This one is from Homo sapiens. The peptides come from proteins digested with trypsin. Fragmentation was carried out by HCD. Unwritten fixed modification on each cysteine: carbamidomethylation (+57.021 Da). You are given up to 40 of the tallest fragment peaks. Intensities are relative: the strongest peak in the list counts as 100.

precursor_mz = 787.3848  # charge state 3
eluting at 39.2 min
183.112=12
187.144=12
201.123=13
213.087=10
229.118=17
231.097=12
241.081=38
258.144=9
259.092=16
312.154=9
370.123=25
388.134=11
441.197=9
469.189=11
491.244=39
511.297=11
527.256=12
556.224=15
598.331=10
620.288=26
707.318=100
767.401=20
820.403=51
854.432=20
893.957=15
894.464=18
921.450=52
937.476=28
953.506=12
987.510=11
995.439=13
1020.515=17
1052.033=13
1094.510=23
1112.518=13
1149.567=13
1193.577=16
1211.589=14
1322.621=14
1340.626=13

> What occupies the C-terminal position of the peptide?
The residue is lysine (K).

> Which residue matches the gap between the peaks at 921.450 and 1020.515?
Gap of 99.065 observed, consistent with residue mass 99.068 for valine (V).

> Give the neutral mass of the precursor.
Applying (m/z − 1.00728) × 3 yields 2359.133 Da.

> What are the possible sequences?
EEEVSPARDVVEVTISESQEK (confident, 99%)

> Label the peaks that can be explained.
183.112 internal VT-H2O
201.123 internal VT
229.118 internal EV
231.097 a2
241.081 b2-H2O
258.144 y2-H2O
259.092 b2
370.123 b3-H2O
388.134 b3
469.189 b4-H2O
491.244 y4
556.224 b5-H2O
620.288 y5
707.318 y6
820.403 y7
893.957 y16^2
894.464 y16^2+i
921.450 y8
937.476 y17^2
995.439 b9-H2O
1020.515 y9
1094.510 b10-H2O
1112.518 b10
1149.567 y10
1193.577 b11-H2O
1211.589 b11
1322.621 b12-H2O
1340.626 b12